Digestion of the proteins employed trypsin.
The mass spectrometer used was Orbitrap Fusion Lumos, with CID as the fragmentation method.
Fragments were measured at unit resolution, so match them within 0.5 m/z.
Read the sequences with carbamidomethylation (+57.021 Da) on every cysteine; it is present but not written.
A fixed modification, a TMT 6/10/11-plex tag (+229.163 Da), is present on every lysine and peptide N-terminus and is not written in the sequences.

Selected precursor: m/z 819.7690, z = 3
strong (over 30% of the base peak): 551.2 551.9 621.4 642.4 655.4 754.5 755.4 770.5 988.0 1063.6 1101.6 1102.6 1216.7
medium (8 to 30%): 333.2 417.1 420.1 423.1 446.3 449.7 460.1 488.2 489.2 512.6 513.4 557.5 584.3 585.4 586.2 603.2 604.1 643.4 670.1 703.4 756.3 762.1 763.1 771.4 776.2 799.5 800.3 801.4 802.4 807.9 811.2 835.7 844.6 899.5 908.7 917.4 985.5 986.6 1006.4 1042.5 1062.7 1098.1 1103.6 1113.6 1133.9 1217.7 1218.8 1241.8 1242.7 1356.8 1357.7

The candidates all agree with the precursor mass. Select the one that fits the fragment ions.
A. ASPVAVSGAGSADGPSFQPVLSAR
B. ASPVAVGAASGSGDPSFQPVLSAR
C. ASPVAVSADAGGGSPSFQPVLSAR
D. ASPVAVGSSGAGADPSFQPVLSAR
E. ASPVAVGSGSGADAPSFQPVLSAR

ASPVAVGSSGAGADPSFQPVLSAR, option D.

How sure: 99%
Identified fragments: 754.5 is b(6), 1101.6 is y(10), 1102.6 is y(10) M+1, 1063.6 is b(21)^2+, 642.4 is y(6), 755.4 is b(6) M+1, 621.4 is b(13)^2+, 551.2 is y(10)^2+, 1216.7 is y(11), 655.4 is b(5), 770.5 is y(7), 1356.8 is b(14), 1217.7 is y(11) M+1, 643.4 is y(6) M+1, 584.3 is b(4), 1357.7 is b(14) M+1, 333.2 is y(3), 908.7 is b(18)^2+, 835.7 is b(17)-H2O^2+, 899.5 is y(8)-H2O or b(18)-H2O^2+, 986.6 is y(9)-H2O, 985.5 is b(9), 844.6 is b(17)^2+, 1113.6 is b(11), 1241.8 is b(13), 917.4 is y(8), 446.3 is y(4), 762.1 is b(16)-H2O^2+, 1042.5 is b(10)